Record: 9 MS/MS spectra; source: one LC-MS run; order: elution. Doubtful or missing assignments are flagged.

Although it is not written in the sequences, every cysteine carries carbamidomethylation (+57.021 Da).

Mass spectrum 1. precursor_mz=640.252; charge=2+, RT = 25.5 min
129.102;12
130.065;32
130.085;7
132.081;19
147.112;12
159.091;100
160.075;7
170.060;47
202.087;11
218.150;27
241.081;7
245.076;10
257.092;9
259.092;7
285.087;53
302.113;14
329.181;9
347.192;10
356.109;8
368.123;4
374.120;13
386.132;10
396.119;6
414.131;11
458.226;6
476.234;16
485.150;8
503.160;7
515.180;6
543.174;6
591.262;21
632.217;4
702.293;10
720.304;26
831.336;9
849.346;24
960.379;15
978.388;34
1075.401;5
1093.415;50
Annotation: 147.112 [y1 +K], 218.150 [y2 +A], 347.192 [y3 +E], 476.234 [y4 +E], 591.262 [y5 +D], 720.304 [y6 +E], 849.346 [y7 +E], 978.388 [y8 +E], 1093.415 [y9 +D], 302.113 [b2 +WD], 129.102 [y1-H2O], 130.085 [y1-NH3], 329.181 [y3-H2O], 458.226 [y4-H2O], 702.293 [y6-H2O], 831.336 [y7-H2O], 960.379 [y8-H2O], 1075.401 [y9-H2O], 241.081 [internal EE-H2O], 245.076 [internal DE], 259.092 [internal EE], 356.109 [internal DEE-H2O], 374.120 [internal DEE], 503.160 [internal DEEE], 159.091 [W immonium]
Matches:
1. WDEEEDEEAK: firm
Calculated monoisotopic mass: 1278.4888 Da; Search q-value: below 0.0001; Source protein: Filamin-A (FLNA, P21333); Residues: 155-164; Neutral mass: 1278.489 Da; Peptide ends: one end was not made by the enzyme

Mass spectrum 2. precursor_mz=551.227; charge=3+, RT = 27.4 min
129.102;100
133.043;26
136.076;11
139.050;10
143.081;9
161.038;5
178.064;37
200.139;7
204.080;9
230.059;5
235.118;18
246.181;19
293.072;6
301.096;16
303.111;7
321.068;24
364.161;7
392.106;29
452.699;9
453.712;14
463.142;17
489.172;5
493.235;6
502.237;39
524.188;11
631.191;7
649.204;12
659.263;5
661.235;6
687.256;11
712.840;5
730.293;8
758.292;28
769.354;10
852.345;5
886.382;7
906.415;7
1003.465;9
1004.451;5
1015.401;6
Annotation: 246.181 [y2 +KV], 769.354 [y6], 906.415 [y7 +H], 453.712 [y7(2+)], 1003.465 [y8 +P], 502.237 [y8(2+)], 321.068 [b2 +CC], 392.106 [b3 +A], 463.142 [b4 +A], 649.204 [b6 +AD], 493.235 [y8-H2O(2+)], 631.191 [b6-H2O], 133.043 [a1], 293.072 [a2], 143.081 [internal AA], 200.139 [internal AK], 235.118 [internal PH], 303.111 [internal CAA], 364.161 [internal PHE], 524.188 [internal PHEC], 687.256 [internal PHECY], 758.292 [internal PHECYA], 136.076 [Y immonium]
Matches:
1. CCAAADPHECYAKV: firm
Calculated monoisotopic mass: 1650.6589 Da; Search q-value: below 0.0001; Source protein: Albumin (ALB, P02768); Residues: 384-397; Neutral mass: 1650.659 Da; Peptide ends: one end was not made by the enzyme

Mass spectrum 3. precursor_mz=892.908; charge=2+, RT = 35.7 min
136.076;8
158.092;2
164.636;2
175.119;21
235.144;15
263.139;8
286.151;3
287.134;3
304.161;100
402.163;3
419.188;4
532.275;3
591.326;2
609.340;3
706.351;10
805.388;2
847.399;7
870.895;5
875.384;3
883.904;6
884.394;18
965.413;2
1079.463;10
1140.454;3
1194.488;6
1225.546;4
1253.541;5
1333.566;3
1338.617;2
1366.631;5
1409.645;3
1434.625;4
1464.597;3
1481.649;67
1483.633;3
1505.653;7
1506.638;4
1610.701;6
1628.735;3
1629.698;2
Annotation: 175.119 [y1 +R], 304.161 [y2 +E], 419.188 [y3 +D], 532.275 [y4 +L], 805.388 [y6 +CI], 965.413 [y7 +C], 1079.463 [y8 +N], 1194.488 [y9 +D], 263.139 [b2 +YV], 591.326 [b5 +ATR], 706.351 [b6 +D], 1140.454 [b9 +NCC], 1253.541 [b10 +I], 1366.631 [b11 +L], 1481.649 [b12 +D], 1610.701 [b13 +E], 158.092 [y1-NH3], 286.151 [y2-H2O], 287.134 [y2-NH3], 402.163 [y3-NH3], 1333.566 [y10-NH3], 1505.653 [y12-NH3], 235.144 [a2], 1225.546 [a10], 883.904 [precursor-H2O(2+)], 884.394 [precursor-NH3(2+)], 136.076 [Y immonium]
Matches:
1. YVATRDNCCILDER: firm
Calculated monoisotopic mass: 1783.7982 Da; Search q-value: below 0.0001; Source protein: Fibrinogen gamma chain (FGG, P02679); Residues: 27-40; Neutral mass: 1783.801 Da; Peptide ends: one end was not made by the enzyme

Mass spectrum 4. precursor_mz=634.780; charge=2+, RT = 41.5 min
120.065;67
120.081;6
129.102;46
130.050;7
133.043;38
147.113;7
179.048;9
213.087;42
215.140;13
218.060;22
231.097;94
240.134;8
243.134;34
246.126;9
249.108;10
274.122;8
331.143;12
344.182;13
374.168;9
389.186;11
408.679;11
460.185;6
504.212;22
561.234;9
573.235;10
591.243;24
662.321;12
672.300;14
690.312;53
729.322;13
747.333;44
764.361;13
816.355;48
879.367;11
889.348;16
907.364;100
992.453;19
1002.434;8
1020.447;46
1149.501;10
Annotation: 120.065 [y1 +T], 249.108 [y2 +E], 389.186 [b3 +KME], 504.212 [b4 +D], 591.243 [b5 +S], 690.312 [b6 +V], 747.333 [b7 +G], 374.168 [b7(2+)], 907.364 [b8 +C], 1020.447 [b9 +L], 231.097 [y2-H2O], 344.182 [y3-H2O], 561.234 [y5-H2O], 573.235 [b5-H2O], 672.300 [b6-H2O], 729.322 [b7-H2O], 889.348 [b8-H2O], 1002.434 [b9-H2O], 662.321 [a6], 879.367 [a8], 992.453 [a9], 215.140 [internal LE-CO], 218.060 [internal GC], 243.134 [internal LE], 246.126 [internal CL-CO], 274.122 [internal CL], 331.143 [internal GCL], 460.185 [internal GCLE], 133.043 [C(cam) immonium]
Matches:
1. KMEDSVGCLET: firm
Calculated monoisotopic mass: 1267.5424 Da; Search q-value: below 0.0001; Source protein: Myosin-9 (MYH9, P35579); Residues: 1372-1382; Neutral mass: 1267.545 Da; Peptide ends: one end was not made by the enzyme

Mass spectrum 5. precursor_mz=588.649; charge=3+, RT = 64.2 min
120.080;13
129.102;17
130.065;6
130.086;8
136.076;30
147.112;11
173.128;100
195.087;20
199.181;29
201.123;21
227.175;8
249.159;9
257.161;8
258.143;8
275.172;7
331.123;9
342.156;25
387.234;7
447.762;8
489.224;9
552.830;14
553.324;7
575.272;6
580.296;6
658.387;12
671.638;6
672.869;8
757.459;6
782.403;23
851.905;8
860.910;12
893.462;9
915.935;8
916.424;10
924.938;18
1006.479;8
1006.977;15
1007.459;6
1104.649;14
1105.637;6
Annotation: 147.112 [y1 +K], 275.172 [y2 +Q], 658.387 [y6], 757.459 [y7 +V], 447.762 [y8(2+) +H], 1104.649 [y10 +PL], 552.830 [y10(2+)], 782.403 [y14(2+)], 201.123 [b2 +SL], 129.102 [y1-H2O], 130.086 [y1-NH3], 257.161 [y2-H2O], 258.143 [y2-NH3], 672.869 [y12-NH3(2+)], 580.296 [b11-H2O(2+)], 173.128 [a2], 331.123 [internal SDQ]
Matches:
1. SLSDQEPLHVAQALQK: good
Calculated monoisotopic mass: 1762.9214 Da; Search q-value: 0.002; Source protein: Plasminogen activator inhibitor 1 (SERPINE1, P05121); Residues: 331-346; Neutral mass: 1762.925 Da; Peptide ends: one end was not made by the enzyme

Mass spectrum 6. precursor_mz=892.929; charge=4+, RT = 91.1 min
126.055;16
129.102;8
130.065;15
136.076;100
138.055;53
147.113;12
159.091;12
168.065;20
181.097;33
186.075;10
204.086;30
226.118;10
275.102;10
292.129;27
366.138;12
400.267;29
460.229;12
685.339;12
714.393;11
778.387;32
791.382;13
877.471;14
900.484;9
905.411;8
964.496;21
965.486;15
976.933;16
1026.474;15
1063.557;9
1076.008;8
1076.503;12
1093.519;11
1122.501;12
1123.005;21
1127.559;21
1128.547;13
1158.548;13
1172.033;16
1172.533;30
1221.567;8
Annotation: 147.113 [y1 +K], 778.387 [y6], 877.471 [y7 +V], 964.496 [y8 +S], 1127.559 [y9 +Y], 292.129 [b2 +YQ], 1122.501 [b20(2+)], 1172.033 [b21(2+) +V], 1221.567 [b22(2+) +V], 129.102 [y1-H2O], 714.393 [y6-CH4SO], 1063.557 [y9-CH4SO], 275.102 [b2-NH3], 460.229 [internal PQPH], 685.339 [internal PQPHPQ], 136.076 [Y immonium], 159.091 [W immonium], 1123.005 [b20(2+) isotope], 1172.533 [b21(2+) isotope]
Matches:
1. YQPQPHPQPPPYGHCVTDSGVVYSVGM[+15.9949]QWLK: fair
2. YQPQPHPQPPPYGHCVTDSGVVYSVGMQW[+15.9949]LK: speculative
Positional isomers that this scan does not fully resolve.
Source protein: Fibronectin (FN1, P02751); Residues: 294-324; Neutral mass: 3567.687 Da

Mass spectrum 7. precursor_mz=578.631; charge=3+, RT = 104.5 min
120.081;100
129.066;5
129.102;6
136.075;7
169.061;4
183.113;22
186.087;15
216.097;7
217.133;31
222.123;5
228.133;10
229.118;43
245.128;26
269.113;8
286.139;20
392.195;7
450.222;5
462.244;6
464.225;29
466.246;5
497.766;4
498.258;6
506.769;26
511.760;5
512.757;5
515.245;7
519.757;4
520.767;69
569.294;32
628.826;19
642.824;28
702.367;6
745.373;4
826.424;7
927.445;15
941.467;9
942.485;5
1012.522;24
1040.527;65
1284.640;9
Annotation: 927.445 [b8], 464.225 [b8(2+)], 1040.527 [b9 +I], 520.767 [b9(2+)], 569.294 [b10(2+) +P], 1284.640 [b11 +F], 642.824 [b11(2+)], 228.133 [y2-H2O], 229.118 [y2-NH3], 286.139 [y3-NH3], 511.760 [b9-H2O(2+)], 186.087 [internal QG], 217.133 [internal PF-CO], 245.128 [internal PF], 392.195 [internal PFF], 120.081 [F immonium]
Matches:
1. VDSHFRQGIPFFGQV: fair
Neutral mass: 1732.871 Da

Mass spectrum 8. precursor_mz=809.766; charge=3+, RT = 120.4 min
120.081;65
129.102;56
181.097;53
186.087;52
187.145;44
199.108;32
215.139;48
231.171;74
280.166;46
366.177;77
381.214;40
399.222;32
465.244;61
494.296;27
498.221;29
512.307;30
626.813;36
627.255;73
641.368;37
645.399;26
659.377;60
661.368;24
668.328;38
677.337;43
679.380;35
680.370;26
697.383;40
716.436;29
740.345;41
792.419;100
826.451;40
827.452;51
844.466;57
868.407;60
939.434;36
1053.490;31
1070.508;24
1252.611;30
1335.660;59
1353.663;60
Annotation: 231.171 [y2 +LV], 645.399 [y6], 716.436 [y7 +A], 792.419 [y15(2+)], 186.087 [b2 +AN], 697.383 [b7], 844.466 [b8 +F], 827.452 [y8-NH3], 366.177 [b4-H2O], 465.244 [b5-H2O], 679.380 [b7-H2O], 680.370 [b7-NH3], 826.451 [b8-H2O], 181.097 [internal PT-H2O], 187.145 [internal TL-CO], 199.108 [internal PT], 215.139 [internal TL], 399.222 [internal PTVT], 498.221 [internal PPSSE], 512.307 [internal PTVTL], 659.377 [internal PTVTLF], 120.081 [F immonium]
Matches:
1. ANPTVTLFPPSSEELQANKATLV: good
Calculated monoisotopic mass: 2426.2693 Da; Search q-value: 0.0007; Neutral mass: 2426.276 Da; Peptide ends: one end was not made by the enzyme

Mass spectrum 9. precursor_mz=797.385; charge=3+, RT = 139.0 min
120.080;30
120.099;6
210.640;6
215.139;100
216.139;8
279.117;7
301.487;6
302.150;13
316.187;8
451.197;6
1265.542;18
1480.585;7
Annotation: 215.139 [y2 +PV], 316.187 [y3 +T], 451.197 [b4], 302.150 [b3-H2O], 279.117 [internal FM], 120.080 [F immonium]
Matches:
1. ATFMVGSYGPRPEEYEFLTPV: tentative
Neutral mass: 2389.133 Da

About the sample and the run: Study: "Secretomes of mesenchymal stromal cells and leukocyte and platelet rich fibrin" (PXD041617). Sample origin: Homo sapiens. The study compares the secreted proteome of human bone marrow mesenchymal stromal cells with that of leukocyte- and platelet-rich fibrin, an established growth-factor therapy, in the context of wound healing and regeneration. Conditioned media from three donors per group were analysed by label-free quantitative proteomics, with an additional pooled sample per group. Conditions of this sample: material: L-PRF conditioned medium; extract: conditioned medium, 3 kDa ultrafiltration. Proteins were proteolysed with trypsin. Instrument: LTQ Orbitrap Elite (fragmentation by HCD).